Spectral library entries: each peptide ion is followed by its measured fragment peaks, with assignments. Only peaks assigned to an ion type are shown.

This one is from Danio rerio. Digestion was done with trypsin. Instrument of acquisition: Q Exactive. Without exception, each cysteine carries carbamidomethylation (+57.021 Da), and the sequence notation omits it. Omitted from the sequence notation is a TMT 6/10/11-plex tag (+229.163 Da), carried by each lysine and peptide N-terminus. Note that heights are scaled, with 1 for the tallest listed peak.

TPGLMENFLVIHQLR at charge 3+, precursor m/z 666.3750
598.377   1.000 (b4) / 120.081   0.842 (immonium F) / 331.219   0.566 (b1) / 230.171   0.508 (tag ion) / 729.418   0.487 (b5) / 570.382   0.401 (a4) /
110.072   0.390 (immonium H) / 553.322   0.376 (y4) / 485.294   0.318 (b3) / 765.477   0.315 (y6) / 104.054   0.313 (immonium M) / 972.505   0.297 (b7) /
858.463   0.241 (b6) / 175.120   0.235 (y1) / 878.556   0.123 (y7) / 379.210   0.100 (int(IHQ)) / 102.056   0.090 (immonium E) / 350.220   0.086 (int(VIH)) /
536.297   0.085 (y4-NH3) / 251.151   0.082 (int(IH)) / 266.125   0.079 (int(HQ)) / 303.224   0.071 (a1) / 261.091   0.071 (int(ME))
Estimated confidence: confident, 99%

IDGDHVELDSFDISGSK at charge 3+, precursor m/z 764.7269
630.329   1.000 (b4) / 384.198   0.607 (b5++) / 110.072   0.579 (immonium H) / 607.362   0.533 (y4) / 230.171   0.402 (tag ion) / 767.389   0.337 (b5) /
498.255   0.278 (b7++) / 520.330   0.253 (y3) / 720.447   0.105 (y5) / 229.119   0.089 (int(VE)) / 866.455   0.088 (b6) / 458.282   0.079 (b2) /
835.475   0.076 (y6) / 463.309   0.069 (y2) / 612.307   0.067 (b9++) / 739.395   0.064 (a5) / 1069.569   0.064 (y8) / 982.549   0.063 (y7) /
376.276   0.062 (y1) / 375.190   0.061 (b5-H2O++)
Estimated confidence: confident, 99%

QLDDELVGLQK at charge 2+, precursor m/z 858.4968
230.171   1.000 (tag ion) / 674.441   0.354 (y4) / 830.406   0.347 (b5) / 358.230   0.324 (b1) / 376.276   0.295 (y1) / 943.499   0.259 (b6)
Estimated confidence: confident, 99%